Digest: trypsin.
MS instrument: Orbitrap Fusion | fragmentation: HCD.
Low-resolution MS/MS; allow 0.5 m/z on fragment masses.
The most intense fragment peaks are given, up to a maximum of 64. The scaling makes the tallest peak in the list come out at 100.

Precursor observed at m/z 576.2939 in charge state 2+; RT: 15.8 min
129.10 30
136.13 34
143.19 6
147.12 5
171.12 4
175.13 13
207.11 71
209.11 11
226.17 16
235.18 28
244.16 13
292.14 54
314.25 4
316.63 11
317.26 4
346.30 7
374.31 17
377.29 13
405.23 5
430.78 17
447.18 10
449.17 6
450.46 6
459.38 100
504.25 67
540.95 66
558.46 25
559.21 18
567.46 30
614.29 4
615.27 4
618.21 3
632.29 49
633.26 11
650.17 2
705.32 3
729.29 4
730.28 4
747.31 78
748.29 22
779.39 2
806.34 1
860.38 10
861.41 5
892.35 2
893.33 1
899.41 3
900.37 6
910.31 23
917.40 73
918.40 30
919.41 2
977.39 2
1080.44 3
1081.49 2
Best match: AYGLDKGTGNR (near certain, 99%)
Molecular formula: C48H78N16O17; Precursor error: +0.1 ppm; Backbone bonds with an ion: 9 of 10; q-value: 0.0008; Observed mass: 1150.573 Da; Cleavage: one end was not made by the enzyme
Annotation: 459.38 is y9^2+ | 747.31 is y7 | 917.40 is y9 | 207.11 is a2 | 504.25 is y5 | 540.95 is y10^2+ | 292.14 is b3 | 632.29 is y6 | 136.13 is immonium Y | 918.40 is y9 M+1 | 567.46 is prec-18^2+ | 235.18 is b2 | 748.29 is y7 M+1 | 430.78 is y8^2+ | 374.31 is y7^2+ | 175.13 is y1 | 377.29 is a4 | 633.26 is y6 M+1 | 316.63 is y6^2+ | 447.18 is y4 | 860.38 is y8 | 346.30 is y3 | 900.37 is y9-17 | 861.41 is y8 M+1 | 405.23 is b4 | 730.28 is y7-17 | 614.29 is y6-18 | 729.29 is y7-18 | 899.41 is y9-18 | 1080.44 is y10 | 705.32 is b7 | 977.39 is b10 | 1081.49 is y10 M+1 | 806.34 is b8